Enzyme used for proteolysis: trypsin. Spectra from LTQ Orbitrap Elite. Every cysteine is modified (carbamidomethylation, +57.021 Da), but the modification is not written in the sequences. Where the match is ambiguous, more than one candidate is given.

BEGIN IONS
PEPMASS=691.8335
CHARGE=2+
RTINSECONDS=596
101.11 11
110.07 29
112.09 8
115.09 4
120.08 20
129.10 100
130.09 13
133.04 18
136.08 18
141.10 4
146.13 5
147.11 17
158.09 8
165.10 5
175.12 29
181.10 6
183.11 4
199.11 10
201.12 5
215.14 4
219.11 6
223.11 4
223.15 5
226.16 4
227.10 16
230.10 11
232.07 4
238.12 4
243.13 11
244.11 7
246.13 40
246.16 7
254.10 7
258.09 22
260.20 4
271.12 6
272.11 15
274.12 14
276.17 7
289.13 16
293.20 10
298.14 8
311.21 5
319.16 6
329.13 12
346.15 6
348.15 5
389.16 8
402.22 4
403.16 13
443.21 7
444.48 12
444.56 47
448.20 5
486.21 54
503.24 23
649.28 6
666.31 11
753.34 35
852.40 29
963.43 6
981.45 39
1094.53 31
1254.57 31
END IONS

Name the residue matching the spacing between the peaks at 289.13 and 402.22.
gap=113.09; residue=leucine or isoleucine (L/I); residue mass=113.08

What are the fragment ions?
{"101.11": "a1", "112.09": "immonium R-NH3", "133.04": "immonium C(cam)", "136.08": "immonium Y", "158.09": "y1-NH3", "175.12": "y1", "215.14": "internal IE-CO", "230.10": "internal PC-CO", "232.07": "internal CA", "243.13": "internal IE", "246.13": "internal CI-CO", "246.16": "y2", "258.09": "internal PC", "271.12": "b2-H2O", "272.11": "b2-NH3", "274.12": "internal CI", "289.13": "b2", "329.13": "internal PCA", "348.15": "internal SYP", "389.16": "y3-NH3", "402.22": "b3", "403.16": "internal CIE", "486.21": "y4-NH3", "503.24": "y4", "649.28": "y5-NH3", "666.31": "y5", "753.34": "y6", "852.40": "y7", "981.45": "y8", "1094.53": "y9", "1254.57": "y10"}

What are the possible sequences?
KCIEVSYPCAR
Certainty: very strong